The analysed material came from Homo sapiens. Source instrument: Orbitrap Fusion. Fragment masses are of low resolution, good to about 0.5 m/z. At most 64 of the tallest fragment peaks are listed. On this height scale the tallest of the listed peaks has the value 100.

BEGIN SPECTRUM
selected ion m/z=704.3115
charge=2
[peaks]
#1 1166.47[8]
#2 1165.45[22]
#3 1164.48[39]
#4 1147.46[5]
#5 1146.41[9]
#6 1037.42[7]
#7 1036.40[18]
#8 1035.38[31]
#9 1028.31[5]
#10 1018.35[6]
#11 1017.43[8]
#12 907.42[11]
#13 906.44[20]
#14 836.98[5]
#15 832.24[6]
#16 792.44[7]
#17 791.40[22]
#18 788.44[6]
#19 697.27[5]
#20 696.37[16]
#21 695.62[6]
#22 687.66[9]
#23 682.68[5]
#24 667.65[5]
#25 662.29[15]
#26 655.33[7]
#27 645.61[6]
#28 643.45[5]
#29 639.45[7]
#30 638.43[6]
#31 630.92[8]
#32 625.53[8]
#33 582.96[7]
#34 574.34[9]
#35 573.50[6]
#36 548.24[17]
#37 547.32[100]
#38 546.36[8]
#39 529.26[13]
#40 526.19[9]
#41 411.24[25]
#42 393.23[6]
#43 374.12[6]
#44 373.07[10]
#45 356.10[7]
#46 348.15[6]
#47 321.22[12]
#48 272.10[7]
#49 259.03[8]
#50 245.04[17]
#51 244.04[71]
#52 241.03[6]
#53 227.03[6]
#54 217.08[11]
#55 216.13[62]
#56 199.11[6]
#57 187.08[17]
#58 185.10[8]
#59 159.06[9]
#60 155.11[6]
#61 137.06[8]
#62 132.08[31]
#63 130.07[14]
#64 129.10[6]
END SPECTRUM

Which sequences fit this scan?
GWEEDEDPER(+10)K(+8), probability 0.99

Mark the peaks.
547.32 y4 | 244.04 b2 | 216.13 a2 | 1164.48 y9 | 1035.38 y8 | 1165.45 y9 M+1 | 791.40 y6 | 906.44 y7 | 1036.40 y8 M+1 | 548.24 y4 M+1 | 662.29 y5 | 529.26 y4-H2O | 321.22 y2 | 907.42 y7 M+1 | 373.07 b3 | 1146.41 y9-H2O | 159.06 immonium W | 137.06 y1-H2O | 1017.43 y8-H2O | 792.44 y6 M+1 | 582.96 y9++ | 356.10 b3-NH3 | 227.03 b2-NH3 | 155.11 y1

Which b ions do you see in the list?
b2 and b3.

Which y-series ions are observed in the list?
y1, y2, y4, y5, y6, y7, y8 and y9.